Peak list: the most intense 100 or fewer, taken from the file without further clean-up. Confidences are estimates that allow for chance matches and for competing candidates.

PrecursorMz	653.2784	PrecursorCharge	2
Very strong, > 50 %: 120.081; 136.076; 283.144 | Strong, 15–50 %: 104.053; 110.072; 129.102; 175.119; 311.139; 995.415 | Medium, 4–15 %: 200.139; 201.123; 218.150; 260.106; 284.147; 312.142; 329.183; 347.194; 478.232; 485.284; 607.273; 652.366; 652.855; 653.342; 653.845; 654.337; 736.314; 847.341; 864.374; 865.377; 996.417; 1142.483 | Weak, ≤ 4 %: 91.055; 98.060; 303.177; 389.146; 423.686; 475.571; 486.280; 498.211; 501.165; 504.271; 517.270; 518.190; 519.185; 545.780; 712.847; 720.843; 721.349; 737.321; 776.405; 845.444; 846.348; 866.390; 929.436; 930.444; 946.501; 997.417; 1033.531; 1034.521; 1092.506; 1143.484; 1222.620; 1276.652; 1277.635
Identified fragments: y2 +AK 218.150 | y3 +E 347.194 | y4 +M 478.232 | y5 +E 607.273 | y6 +E 736.314 | y7 +Q 864.374 | y8 +M 995.415 | y8++ 498.211 | y9 +F 1142.483 | b2 +YF 311.139 | y1-H2O 129.102 | y2-H2O 200.139 | y2-NH3 201.123 | y3-H2O 329.183 | y7-NH3 847.341 | y7-H2O++ 423.686 | a2 283.144 | int. MQ 260.106 | int. MQE 389.146 | int. MQEE 518.190 | immonium M 104.053 | immonium F 120.081 | immonium Y 136.076 | a2 isotope 284.147 | b2 isotope 312.142 | y6 isotope 737.321 | y7 isotope 865.377 | y8 isotope 996.417 | y8 2nd isotope 997.417 | y9 isotope 1143.484
Top candidate: YFMQEEMEAK (0.99)
Mods: none; Chemical formula: C57H84N12O19S2; Theoretical neutral mass: 1304.5417 Da; Error: +0.4 ppm; Intensity explained: 77%; Bond coverage: 8 of 9; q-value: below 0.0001; Taxon: Mus musculus; Observed mass: 1304.542 Da; Order not shown by the fragments: A9-K10

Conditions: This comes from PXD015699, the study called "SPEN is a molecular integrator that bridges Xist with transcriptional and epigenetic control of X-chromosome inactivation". Organism(s): Mus musculus. Experimental condition: material: nuclear extract; extract: GFP-trap immunoprecipitate. Proteolysis: trypsin. The spectra come from Q Exactive HF-X, and fragmentation was by HCD.